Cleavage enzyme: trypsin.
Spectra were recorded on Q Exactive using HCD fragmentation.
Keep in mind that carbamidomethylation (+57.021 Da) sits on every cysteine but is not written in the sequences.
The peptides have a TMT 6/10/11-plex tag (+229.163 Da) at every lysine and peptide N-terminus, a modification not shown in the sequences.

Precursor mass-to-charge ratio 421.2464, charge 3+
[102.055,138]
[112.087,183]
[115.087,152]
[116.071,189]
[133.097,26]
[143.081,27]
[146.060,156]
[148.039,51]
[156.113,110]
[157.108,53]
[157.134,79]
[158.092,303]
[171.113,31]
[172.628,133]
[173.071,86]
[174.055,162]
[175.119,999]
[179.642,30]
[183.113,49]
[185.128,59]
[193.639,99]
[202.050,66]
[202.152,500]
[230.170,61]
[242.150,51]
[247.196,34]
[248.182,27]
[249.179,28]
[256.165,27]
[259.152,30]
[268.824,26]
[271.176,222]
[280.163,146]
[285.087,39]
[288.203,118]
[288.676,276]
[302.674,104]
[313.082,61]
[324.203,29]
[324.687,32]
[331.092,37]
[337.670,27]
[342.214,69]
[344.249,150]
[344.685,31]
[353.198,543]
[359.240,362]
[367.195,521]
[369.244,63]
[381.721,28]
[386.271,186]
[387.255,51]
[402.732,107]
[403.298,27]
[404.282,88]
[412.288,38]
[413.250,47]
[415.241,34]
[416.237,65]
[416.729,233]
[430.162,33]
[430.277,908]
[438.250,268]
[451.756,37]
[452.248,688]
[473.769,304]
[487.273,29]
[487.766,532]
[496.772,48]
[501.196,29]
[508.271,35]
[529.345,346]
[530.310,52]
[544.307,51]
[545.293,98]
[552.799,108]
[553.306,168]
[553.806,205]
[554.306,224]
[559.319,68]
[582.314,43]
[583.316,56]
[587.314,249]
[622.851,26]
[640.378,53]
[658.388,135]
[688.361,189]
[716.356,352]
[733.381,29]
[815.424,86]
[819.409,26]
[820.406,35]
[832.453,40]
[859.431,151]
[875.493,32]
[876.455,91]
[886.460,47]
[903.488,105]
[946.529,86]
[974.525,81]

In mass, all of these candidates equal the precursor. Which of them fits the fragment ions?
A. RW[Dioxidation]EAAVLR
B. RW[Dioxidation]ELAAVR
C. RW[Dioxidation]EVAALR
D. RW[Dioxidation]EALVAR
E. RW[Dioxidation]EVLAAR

Candidate C. How many b and y ions does each candidate match? 13 for A, 10 for B, 19 for C, 10 for D and 13 for E.

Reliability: fairly high
Peak assignments:
102.06,immonium E
112.09,immonium R-NH3
115.09,int. AA-CO
143.08,int. AA
157.11,y1-H2O
157.13,int. AL-CO
158.09,y1-NH3
171.11,int. VA
175.12,y1
185.13,int. AL
193.64,b1++
230.17,cleaved tag
242.15,int. VAA
256.17,int. AAL
271.18,y2-NH3
288.20,y2
302.67,b2++
342.21,y3-NH3
359.24,y3
367.20,b3++
386.27,b1
413.25,y4-NH3
415.24,parent-H2O+++
416.73,b4++
430.28,y4
452.25,b5++
487.77,b6++
529.35,y5
544.31,b7++
587.31,b2-NH3
640.38,y6-H2O
658.39,y6
716.36,b3-NH3
733.38,b3
815.42,b4-NH3
832.45,b4
859.43,y7-NH3
875.49,a5
876.46,y7
886.46,b5-NH3
903.49,b5
946.53,a6
974.53,b6